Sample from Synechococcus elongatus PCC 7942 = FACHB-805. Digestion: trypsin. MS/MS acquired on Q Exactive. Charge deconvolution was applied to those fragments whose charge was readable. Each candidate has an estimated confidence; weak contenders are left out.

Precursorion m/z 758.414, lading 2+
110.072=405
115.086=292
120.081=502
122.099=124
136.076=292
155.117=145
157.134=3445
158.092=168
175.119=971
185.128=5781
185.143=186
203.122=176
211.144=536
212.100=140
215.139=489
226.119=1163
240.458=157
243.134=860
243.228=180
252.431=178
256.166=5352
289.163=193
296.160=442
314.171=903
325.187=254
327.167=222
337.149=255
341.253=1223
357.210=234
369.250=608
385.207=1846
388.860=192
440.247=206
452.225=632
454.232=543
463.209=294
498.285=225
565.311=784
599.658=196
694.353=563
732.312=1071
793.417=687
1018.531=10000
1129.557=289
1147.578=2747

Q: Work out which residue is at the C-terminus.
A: That is arginine (R).

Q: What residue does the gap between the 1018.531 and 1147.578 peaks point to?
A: The separation is 129.047, consistent with glutamate (E) at residue mass 129.043.

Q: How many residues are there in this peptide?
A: 13 amino acid residues.

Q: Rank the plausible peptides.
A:
1. LAAIEPQVEIYNR (confidence 0.99)

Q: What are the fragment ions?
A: 136.076 (imm. Y), 157.134 (a2), 158.092 (y1-NH3), 175.119 (y1), 185.128 (b2), 215.139 (internal IE-CO), 226.119 (internal PQ), 243.134 (internal IE), 256.166 (b3), 289.163 (y2), 296.160 (internal AIE-H2O), 314.171 (internal AIE), 325.187 (internal PQV), 341.253 (a4), 369.250 (b4), 385.207 (internal AAIE), 452.225 (y3), 454.232 (internal EPQV), 565.311 (y4), 694.353 (y5), 793.417 (y6), 1018.531 (y8), 1129.557 (y9-H2O), 1147.578 (y9)

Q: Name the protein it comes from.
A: Polyamine aminopropyltransferase (speE, Q31QK9), residues 252 to 264.

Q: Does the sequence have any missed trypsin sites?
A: No missed sites.

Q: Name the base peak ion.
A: That peak, m/z 1018.531, is y8: the last 8 residues (PQVEIYNR), charge 1+.